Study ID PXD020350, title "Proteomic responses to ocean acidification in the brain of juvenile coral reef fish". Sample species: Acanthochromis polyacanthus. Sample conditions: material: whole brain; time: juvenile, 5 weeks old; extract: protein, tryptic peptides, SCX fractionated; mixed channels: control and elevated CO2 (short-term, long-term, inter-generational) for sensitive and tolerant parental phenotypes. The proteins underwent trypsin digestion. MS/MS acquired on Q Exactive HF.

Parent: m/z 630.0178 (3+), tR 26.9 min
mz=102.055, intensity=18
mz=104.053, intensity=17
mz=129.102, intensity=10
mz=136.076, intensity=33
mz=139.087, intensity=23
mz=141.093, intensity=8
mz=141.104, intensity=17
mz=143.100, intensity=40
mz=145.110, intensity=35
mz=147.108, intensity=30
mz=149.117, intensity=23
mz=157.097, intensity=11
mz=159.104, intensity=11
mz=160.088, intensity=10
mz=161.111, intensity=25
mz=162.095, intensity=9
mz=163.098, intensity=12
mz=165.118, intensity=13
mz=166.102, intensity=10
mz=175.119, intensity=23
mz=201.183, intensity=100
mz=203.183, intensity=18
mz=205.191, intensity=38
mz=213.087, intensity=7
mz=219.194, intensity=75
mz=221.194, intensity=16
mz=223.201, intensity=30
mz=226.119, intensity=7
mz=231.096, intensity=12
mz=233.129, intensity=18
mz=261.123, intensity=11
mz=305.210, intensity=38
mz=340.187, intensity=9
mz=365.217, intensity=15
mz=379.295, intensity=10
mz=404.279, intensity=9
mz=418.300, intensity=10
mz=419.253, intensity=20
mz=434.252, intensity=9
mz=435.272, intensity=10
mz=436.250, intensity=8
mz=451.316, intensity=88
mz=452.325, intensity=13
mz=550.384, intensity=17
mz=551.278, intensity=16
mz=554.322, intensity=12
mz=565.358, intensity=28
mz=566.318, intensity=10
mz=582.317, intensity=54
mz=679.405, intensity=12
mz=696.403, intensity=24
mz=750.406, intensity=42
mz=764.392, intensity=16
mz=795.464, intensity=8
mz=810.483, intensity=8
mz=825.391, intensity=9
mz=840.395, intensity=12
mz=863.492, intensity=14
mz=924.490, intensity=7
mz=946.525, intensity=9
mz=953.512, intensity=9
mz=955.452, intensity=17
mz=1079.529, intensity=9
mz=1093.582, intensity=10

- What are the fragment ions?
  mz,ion
451.316,y1
565.358,y2
696.403,y3
795.464,y4
436.250,y9^3+
419.253,b2
582.317,b3
750.406,b5
863.492,b6
1093.582,b8
340.187,y3-17^2+
946.525,b7-18
554.322,a3
102.055,imm. E
104.053,imm. M
136.076,imm. Y
305.210,intact tag

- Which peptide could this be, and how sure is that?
  [iTRAQ8plex]-GGYPALTEVMNK[iTRAQ8plex]
Confidence: 0.99